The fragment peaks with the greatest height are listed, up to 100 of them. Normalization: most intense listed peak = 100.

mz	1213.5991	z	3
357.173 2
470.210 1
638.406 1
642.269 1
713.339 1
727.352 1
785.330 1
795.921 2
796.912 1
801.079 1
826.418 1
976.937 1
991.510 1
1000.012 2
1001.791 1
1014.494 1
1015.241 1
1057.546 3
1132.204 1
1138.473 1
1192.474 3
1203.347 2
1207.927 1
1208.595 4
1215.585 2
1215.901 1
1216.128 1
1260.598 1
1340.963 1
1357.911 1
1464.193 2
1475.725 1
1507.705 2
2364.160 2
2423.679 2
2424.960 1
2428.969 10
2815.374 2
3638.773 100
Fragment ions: {"795.921": "y14++", "1000.012": "y18++", "1057.546": "y19++", "2364.160": "y21+", "357.173": "b3+", "713.339": "b7+", "826.418": "b8+", "1475.725": "y13-H2O+", "991.510": "y18-NH3++", "1507.705": "b14-H2O+", "1207.927": "precursor-NH3+++"}
Possible identities: {"NLEGADILSNTFYSN(deam)GLHTPYETTIRPTASQAR": "about even"}
Precursor neutral mass: 3637.775 Da

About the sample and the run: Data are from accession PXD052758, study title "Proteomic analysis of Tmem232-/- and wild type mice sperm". The sample was prepared from Mus musculus. Proteins were subjected to digestion with trypsin. These spectra were measured on timsTOF Pro. Fragment m/z values are singly charged equivalents where a charge could be assigned, and as recorded otherwise.